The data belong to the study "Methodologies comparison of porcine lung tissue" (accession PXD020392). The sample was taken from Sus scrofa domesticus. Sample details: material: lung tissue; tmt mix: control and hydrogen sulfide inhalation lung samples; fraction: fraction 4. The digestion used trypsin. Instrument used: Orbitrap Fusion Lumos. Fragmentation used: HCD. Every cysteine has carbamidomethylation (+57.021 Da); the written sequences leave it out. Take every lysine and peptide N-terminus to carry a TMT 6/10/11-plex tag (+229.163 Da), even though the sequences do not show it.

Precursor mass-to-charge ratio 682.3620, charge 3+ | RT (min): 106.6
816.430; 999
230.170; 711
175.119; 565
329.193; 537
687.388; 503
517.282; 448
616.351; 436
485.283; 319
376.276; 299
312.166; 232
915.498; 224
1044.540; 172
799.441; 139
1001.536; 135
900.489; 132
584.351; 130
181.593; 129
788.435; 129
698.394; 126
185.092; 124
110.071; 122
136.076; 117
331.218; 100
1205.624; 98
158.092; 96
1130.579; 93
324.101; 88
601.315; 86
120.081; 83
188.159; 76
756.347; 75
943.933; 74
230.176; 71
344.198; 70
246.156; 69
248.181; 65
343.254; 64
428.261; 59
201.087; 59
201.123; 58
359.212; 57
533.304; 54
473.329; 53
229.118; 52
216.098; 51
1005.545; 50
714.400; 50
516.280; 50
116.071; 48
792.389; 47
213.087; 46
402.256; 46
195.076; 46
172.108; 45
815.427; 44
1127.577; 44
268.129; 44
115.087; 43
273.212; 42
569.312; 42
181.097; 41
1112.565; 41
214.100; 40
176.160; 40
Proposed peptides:
1. TADVAEVETTTNVGVPGR, probability 99%
Modified residues: only the fixed ones
Molecular formula: C83[13C]4H146N23[15N]O32
Calculated mass: 2044.0640 Da
Mass error: +0.1 ppm
Explained intensity: 72%
Order not fixed by the main ion series: P16-G17
Interpreted peaks: 158.092 y1-17, 175.119 y1, 201.087 AE internal, 201.123 EV-28 internal, 216.098 TN internal, 229.118 EV internal, 230.170 intact tag, 312.166 y3-17, 329.193 y3, 331.218 b1, 402.256 b2, 428.261 y4, 485.283 y5, 517.282 b3, 584.351 y6, 616.351 b4, 687.388 b5, 698.394 y7, 788.435 a6, 799.441 y8, 816.430 b6, 900.489 y9, 915.498 b7, 1001.536 y10, 1044.540 b8, 1112.565 y11-18, 1127.577 b9-18, 1130.579 y11